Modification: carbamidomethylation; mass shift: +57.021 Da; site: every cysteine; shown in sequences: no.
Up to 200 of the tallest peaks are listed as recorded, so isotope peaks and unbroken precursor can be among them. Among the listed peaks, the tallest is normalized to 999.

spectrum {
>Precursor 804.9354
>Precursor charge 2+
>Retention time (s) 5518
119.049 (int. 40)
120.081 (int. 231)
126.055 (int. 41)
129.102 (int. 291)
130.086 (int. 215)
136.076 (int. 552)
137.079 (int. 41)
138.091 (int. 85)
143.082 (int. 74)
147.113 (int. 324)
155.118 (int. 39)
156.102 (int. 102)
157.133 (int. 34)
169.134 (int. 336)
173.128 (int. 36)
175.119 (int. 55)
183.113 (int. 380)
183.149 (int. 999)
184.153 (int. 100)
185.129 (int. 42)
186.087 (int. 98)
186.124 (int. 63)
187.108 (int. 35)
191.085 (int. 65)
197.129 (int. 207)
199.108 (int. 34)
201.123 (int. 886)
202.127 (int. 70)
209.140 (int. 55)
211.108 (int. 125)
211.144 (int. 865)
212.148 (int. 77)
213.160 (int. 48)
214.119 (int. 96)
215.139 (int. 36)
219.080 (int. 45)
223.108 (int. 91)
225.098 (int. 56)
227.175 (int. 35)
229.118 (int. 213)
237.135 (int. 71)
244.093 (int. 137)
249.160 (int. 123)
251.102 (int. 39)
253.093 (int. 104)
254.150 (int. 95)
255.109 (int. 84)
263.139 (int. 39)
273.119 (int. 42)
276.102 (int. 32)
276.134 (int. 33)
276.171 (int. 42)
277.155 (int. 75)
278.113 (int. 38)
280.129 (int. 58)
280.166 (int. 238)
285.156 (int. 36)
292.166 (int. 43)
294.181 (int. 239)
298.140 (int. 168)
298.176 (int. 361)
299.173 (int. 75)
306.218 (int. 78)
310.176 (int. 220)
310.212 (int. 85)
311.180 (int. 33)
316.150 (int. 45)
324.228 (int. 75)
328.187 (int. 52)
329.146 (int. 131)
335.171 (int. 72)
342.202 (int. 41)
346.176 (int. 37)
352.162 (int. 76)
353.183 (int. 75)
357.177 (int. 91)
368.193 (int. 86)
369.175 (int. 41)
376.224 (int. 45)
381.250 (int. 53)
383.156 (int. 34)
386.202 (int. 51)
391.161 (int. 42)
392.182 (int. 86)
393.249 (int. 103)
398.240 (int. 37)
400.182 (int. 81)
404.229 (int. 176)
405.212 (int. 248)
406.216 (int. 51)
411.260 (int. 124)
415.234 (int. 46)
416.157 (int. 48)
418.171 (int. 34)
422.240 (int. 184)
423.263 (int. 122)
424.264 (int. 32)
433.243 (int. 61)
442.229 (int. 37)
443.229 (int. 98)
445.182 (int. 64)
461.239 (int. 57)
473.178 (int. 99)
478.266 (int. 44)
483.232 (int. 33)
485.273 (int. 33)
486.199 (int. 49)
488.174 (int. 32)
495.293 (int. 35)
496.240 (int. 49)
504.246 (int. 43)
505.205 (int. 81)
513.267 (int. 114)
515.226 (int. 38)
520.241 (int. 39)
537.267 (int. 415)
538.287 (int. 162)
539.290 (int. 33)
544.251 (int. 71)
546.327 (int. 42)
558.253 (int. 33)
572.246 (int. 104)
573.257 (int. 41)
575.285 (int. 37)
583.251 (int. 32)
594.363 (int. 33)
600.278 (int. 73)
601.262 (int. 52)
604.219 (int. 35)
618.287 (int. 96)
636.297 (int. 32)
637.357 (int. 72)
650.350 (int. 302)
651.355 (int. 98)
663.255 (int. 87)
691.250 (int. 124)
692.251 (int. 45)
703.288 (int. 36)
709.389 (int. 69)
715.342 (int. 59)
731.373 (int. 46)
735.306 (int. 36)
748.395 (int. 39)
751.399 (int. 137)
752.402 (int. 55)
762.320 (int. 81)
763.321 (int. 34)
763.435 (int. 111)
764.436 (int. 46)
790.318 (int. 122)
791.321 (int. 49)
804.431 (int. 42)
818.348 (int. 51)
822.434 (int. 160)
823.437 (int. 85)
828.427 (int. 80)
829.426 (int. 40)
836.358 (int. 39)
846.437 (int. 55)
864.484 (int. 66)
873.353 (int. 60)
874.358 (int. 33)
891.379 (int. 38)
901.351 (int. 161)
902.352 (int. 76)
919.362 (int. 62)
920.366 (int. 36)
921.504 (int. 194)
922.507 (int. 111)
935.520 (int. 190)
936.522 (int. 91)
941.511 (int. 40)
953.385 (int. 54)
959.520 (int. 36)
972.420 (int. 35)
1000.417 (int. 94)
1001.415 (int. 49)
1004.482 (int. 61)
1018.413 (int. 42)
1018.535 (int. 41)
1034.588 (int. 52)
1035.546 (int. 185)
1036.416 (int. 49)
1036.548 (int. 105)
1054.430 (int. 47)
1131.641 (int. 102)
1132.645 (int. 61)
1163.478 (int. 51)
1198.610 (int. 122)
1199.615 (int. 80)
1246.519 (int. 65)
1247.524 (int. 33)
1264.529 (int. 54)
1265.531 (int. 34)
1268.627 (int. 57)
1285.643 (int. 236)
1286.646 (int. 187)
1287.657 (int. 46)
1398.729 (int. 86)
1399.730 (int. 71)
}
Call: LPLSYNGTIIDQFK
Estimated probability: 99%
Modifications: none | Monoisotopic mass: 1607.8559 Da | Precursor error: +0.2 ppm | Explained intensity: 55% | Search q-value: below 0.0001 | Observed mass: 1607.856 Da | Order not shown by the fragments: none
Annotated peaks: 120.081 is imm F | 129.102 is y1-H2O | 130.086 is y1-NH3 | 136.076 is imm Y | 137.079 is imm Y isotope | 147.113 is y1 | 173.128 is int LS-CO | 183.113 is int LS-H2O | 183.149 is a2 | 184.153 is a2 isotope | 197.129 is int TI-H2O | 201.123 is int LS | 202.127 is int LS isotope | 211.144 is b2 | 212.148 is b2 isotope | 215.139 is int TI | 223.108 is int SY-CO | 227.175 is int II | 244.093 is int DQ | 251.102 is int SY | 255.109 is int NGT-H2O | 273.119 is int NGT | 276.134 is int QF | 276.171 is y2-H2O | 277.155 is y2-NH3 | 278.113 is int YN | 280.166 is int PLS-H2O | 294.181 is y2 | 298.176 is int PLS | 306.218 is b3-H2O | 324.228 is b3 | 342.202 is int IID | 357.177 is int IDQ | 386.202 is int NGTI | 391.161 is int DQF | 393.249 is b4-H2O | 404.229 is y3-H2O | 405.212 is y3-NH3 | 406.216 is y3-NH3 isotope | 411.260 is b4 | 422.240 is y3 | 461.239 is int PLSY | 504.246 is int IDQF | 520.241 is y4-NH3 | 537.267 is y4 | 575.285 is int PLSYN | 650.350 is y5 | 651.355 is y5 isotope | 748.395 is y13++ | 763.435 is y6 | 764.436 is y6 isotope | 828.427 is b8-H2O | 829.426 is b8-H2O isotope | 846.437 is b8 | 864.484 is y7 | 921.504 is y8 | 922.507 is y8 isotope | 941.511 is b9-H2O | 959.520 is b9 | 1035.546 is y9 | 1036.548 is y9 isotope | 1198.610 is y10 | 1199.615 is y10 isotope | 1268.627 is y11-NH3 | 1285.643 is y11 | 1286.646 is y11 isotope | 1287.657 is y11 2nd isotope | 1398.729 is y12 | 1399.730 is y12 isotope
Further peaks fit a co-eluting peptide: EVSMGYDHVYTPVLANVDLYK, charge 3, m/z 805.06; its peaks: 229.118 is b2 | 310.176 is y2 | 316.150 is b3 | 423.263 is y3 | 538.287 is y4 | 637.357 is y5 | 751.399 is y6 | 822.434 is y7 | 919.362 is b8 | 935.520 is y8 | 1034.588 is y9 | 1131.641 is y10

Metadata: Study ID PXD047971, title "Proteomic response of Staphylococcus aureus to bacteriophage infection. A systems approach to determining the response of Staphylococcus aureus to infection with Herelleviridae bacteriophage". In terms of species, the sample is from Staphylococcus aureus. The sample: strain: SA191REV (sequence type 239); material: cells; medium: LB. Protease for the digest: trypsin. Data were collected on Q Exactive HF.